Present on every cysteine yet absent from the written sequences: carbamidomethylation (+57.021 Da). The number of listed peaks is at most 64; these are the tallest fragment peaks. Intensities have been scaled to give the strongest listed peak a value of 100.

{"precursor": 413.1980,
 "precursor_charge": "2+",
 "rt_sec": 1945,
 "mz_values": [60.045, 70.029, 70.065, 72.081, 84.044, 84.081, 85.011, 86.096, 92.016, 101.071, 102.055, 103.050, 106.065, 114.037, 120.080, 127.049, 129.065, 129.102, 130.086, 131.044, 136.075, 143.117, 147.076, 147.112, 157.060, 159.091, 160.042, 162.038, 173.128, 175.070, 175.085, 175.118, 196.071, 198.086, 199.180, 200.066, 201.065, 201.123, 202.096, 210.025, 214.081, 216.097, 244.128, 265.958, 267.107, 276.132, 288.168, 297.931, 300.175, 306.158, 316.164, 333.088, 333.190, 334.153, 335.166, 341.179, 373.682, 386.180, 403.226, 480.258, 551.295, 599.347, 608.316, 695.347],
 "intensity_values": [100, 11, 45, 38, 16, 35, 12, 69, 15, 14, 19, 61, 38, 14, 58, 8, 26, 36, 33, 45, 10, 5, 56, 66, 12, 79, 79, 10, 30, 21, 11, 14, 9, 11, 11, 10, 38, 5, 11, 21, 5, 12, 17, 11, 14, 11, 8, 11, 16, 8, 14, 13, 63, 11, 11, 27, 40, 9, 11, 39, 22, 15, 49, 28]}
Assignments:
147.112 → y1
333.190 → y2
480.258 → y3
551.295 → y4
608.316 → y5
695.347 → y6
131.044 → b1
129.102 → y1-H2O
130.086 → y1-NH3
316.164 → y2-NH3
200.066 → b2-H2O
103.050 → a1
198.086 → int SGA-H2O
216.097 → int SGA
276.132 → int GAF
60.045 → Imm-S
84.081 → Imm-K-NH3
120.080 → Imm-F
159.091 → Imm-W
Matches:
  [Carbamyl]-SSGAFWK | 90%
PTMs: carbamylation on the N-terminus | Chemical formula: C38H52N10O11 | Monoisotopic mass: 824.3817 Da | Intensity explained: 46% | Protein match: Zinc-alpha-2-glycoprotein (AZGP1, P25311) | Location: 130-136

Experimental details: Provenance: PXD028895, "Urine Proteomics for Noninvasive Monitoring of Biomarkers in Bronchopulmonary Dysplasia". Source species: Homo sapiens. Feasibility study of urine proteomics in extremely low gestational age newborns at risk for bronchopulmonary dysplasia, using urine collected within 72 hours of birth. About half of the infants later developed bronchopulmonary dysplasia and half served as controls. Sample details: material: urine; time: within 72 hours of birth; extract: MStern Blotting tryptic digest. Proteolytic enzyme: trypsin. Tandem mass spectra were obtained on Q Exactive by means of HCD fragmentation.